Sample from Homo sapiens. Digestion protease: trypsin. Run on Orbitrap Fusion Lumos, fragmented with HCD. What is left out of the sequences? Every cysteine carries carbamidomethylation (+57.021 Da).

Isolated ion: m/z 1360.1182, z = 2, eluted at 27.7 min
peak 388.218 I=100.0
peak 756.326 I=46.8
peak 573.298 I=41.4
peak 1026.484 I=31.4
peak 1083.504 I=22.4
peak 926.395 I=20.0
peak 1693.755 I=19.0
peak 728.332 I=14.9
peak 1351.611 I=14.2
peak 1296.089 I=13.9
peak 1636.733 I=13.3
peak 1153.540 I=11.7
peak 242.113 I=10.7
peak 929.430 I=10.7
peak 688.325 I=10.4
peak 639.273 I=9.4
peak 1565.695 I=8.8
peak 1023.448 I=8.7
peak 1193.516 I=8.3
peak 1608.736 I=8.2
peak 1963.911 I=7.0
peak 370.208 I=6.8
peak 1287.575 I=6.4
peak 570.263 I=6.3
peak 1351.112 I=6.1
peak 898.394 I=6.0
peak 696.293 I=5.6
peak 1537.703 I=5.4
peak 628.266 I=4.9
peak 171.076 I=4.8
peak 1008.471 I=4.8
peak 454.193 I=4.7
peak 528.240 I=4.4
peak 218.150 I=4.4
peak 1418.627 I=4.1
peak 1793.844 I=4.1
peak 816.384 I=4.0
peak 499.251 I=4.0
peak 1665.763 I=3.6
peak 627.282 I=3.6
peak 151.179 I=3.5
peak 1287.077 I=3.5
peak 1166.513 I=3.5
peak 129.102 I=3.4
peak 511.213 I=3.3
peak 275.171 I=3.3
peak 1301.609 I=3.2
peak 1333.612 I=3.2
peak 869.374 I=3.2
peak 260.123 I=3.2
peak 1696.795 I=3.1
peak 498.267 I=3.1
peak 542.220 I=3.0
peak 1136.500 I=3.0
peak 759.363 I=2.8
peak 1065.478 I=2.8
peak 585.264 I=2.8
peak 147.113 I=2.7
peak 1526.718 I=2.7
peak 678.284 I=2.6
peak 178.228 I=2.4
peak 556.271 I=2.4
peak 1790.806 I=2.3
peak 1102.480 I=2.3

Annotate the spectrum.
  147.113 y1
  218.150 y2
  275.171 y3
  388.218 y4
  573.298 y6
  688.325 y7
  759.363 y8
  816.384 y9
  929.430 y10
  1026.484 y11
  1083.504 y12
  1301.609 y14
  1526.718 y17
  1696.795 y19
  1793.844 y20
  1963.911 y22
  1153.540 y25++
  1296.089 y28++
  242.113 b3
  570.263 b6
  627.282 b7
  756.326 b8
  869.374 b9
  926.395 b10
  1023.448 b11
  1136.500 b12
  1193.516 b13
  1418.627 b16
  1565.695 b17
  1636.733 b18
  1693.755 b19
  1790.806 b20
  1102.480 b25++
  1166.513 b26++
  1287.077 b29++
  129.102 y1-H2O
  370.208 y4-H2O
  499.251 y5-NH3
  556.271 y6-NH3
  1008.471 y11-H2O
  1287.575 y28-NH3++
  728.332 a8
  898.394 a10
  1537.703 a17
  1608.736 a18
  1665.763 a19
  1351.112 prec-H2O++
  1351.611 prec-NH3++
  171.076 int. P[Oxidation]G
  454.193 int. PP[Oxidation]GAD
  511.213 int. PP[Oxidation]GADG
  542.220 int. P[Oxidation]GADGQ
  628.266 int. P[Oxidation]GDRGE

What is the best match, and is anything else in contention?
GAP[Oxidation]GDRGEP[Oxidation]GPP[Oxidation]GPAGFAGPP[Oxidation]GADGQP[Oxidation]GAK
Probability: 90%

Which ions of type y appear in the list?
y1, y2, y3, y4, y6, y7, y8, y9, y10, y11, y12, y14, y17, y19, y20, y22, y25 and y28.

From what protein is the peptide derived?
Collagen alpha-1(I) chain (COL1A1, P02452), residues 797 to 826.

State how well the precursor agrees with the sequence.
Calculated m/z: 1360.1208; error: -1.9 ppm.